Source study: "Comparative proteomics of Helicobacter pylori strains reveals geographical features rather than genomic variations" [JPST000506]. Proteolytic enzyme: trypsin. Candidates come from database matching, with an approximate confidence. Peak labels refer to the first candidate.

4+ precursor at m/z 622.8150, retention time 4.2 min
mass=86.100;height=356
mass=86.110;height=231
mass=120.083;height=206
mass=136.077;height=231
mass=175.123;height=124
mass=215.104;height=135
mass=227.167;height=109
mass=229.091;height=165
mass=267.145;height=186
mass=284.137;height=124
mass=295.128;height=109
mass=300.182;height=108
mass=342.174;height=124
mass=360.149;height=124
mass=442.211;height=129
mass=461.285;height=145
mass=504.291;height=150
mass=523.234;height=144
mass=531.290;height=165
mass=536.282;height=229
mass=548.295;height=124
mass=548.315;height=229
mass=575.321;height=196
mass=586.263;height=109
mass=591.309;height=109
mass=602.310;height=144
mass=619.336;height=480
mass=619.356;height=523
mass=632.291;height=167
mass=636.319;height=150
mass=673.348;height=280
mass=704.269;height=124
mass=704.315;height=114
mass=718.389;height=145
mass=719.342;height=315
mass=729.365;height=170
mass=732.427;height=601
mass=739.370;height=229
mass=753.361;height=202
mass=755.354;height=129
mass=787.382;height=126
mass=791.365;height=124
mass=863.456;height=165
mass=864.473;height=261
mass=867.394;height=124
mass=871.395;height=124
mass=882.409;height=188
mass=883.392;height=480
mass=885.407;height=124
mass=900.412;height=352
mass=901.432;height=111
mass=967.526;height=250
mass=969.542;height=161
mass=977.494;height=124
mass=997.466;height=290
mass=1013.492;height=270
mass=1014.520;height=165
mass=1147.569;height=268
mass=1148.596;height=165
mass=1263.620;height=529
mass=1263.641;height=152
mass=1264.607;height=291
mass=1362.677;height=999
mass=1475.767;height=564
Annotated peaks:
y13: 1362.677
y7: 732.427
y14: 1475.767
y12: 1263.620
y6: 619.356
b7-NH3: 883.392
b7: 900.412
b6-H2O: 719.342
b8: 1013.492
immonium Y: 136.077
y5: 548.315
immonium F: 120.083
b7-H2O: 882.409
a2: 267.145
y11: 1148.596
y5-NH3: 531.290
b5: 636.319
y4: 461.285
b4: 523.234
int VD: 215.104
Shortlist:
- FFNNITYLIVDGNNMIASTGKR (confidence 50%)
- FFNNITYIIVDGNNMIASTGKR (confidence 50%)
Measured neutral mass: 2487.231 Da